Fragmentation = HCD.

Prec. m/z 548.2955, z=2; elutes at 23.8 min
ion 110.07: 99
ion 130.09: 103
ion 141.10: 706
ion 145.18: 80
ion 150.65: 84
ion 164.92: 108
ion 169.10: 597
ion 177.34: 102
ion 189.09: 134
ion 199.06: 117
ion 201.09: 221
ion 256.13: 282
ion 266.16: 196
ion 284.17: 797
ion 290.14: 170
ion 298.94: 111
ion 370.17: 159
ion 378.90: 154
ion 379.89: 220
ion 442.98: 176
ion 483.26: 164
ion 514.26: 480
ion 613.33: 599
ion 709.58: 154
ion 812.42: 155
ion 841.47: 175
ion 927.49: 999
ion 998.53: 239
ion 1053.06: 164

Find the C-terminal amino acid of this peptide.
It is lysine (K).

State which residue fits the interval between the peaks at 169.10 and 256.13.
Gap of 87.03 observed, consistent with residue mass 87.03 for serine (S).

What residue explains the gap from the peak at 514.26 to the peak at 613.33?
The two peaks differ by 99.07; this matches valine (V), residue mass 99.07.

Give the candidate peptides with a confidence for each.
PASNIVTEHK
Conf.: 99%

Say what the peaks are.
110.07 (H immonium), 130.09 (y1-NH3), 141.10 (a2), 169.10 (b2), 256.13 (b3), 266.16 (y2-H2O), 284.17 (y2), 370.17 (b4), 483.26 (b5), 514.26 (y4), 613.33 (y5), 812.42 (b8), 927.49 (y8), 998.53 (y9)

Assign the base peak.
Peak at m/z 927.49, assigned y8: the last 8 residues (SNIVTEHK), charge 1+.

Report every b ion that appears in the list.
b2, b3, b4, b5 and b8.

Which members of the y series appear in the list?
y2, y4, y5, y8 and y9.